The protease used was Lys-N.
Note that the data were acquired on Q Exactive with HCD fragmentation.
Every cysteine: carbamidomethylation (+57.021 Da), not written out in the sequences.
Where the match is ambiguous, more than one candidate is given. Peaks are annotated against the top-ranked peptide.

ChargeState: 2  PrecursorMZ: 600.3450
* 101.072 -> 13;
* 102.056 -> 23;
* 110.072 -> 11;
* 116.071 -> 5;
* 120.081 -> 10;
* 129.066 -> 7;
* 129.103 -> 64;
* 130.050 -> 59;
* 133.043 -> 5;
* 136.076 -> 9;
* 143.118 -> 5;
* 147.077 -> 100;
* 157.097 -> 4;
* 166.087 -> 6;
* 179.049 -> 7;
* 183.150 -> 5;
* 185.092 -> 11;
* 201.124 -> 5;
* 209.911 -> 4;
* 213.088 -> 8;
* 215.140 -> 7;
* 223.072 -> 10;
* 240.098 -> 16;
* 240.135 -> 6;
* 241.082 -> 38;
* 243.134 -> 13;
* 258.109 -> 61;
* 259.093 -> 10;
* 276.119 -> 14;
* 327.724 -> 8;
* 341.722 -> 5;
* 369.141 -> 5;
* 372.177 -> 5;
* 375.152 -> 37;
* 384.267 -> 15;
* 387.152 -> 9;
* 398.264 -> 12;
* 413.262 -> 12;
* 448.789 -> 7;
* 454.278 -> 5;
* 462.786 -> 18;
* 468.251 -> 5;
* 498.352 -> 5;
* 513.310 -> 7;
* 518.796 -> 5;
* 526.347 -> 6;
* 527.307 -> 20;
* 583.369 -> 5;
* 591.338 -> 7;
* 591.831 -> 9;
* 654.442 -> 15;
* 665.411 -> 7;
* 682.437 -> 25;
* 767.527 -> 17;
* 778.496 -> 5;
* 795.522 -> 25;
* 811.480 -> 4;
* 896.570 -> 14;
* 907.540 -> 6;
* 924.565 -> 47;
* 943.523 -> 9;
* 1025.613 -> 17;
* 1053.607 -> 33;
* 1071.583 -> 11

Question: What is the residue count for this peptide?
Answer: Peptide length = 10 residues.

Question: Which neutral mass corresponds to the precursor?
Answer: (m/z − 1.00728) × 2 = 1198.675 Da.

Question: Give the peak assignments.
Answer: [(147.08, "y1"), (276.12, "y2"), (943.52, "y8"), (1071.58, "y9"), (413.26, "b3"), (526.35, "b4"), (583.37, "b5"), (682.44, "b6"), (341.72, "b6++"), (795.52, "b7"), (398.26, "b7++"), (924.57, "b8"), (462.79, "b8++"), (1053.61, "b9"), (527.31, "b9++"), (129.07, "y1-H2O"), (130.05, "y1-NH3"), (258.11, "y2-H2O"), (259.09, "y2-NH3"), (387.15, "y3-H2O"), (240.14, "b2-NH3"), (665.41, "b6-NH3"), (778.50, "b7-NH3"), (907.54, "b8-NH3"), (518.80, "b9-NH3++"), (498.35, "a4"), (654.44, "a6"), (767.53, "a7"), (896.57, "a8"), (1025.61, "a9"), (591.34, "parent-H2O++"), (591.83, "parent-NH3++"), (129.10, "int GV-CO"), (157.10, "int GV"), (215.14, "int LE-CO"), (243.13, "int LE"), (372.18, "int LEE"), (101.07, "Imm-Q"), (102.06, "Imm-E")]

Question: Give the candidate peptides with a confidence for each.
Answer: {"KQRIGVLEEQ": "very high"}

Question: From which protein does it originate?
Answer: Rootletin (A0A1I8IN59), residues 1341 to 1350; the same sequence is also encoded elsewhere (other genes: 3).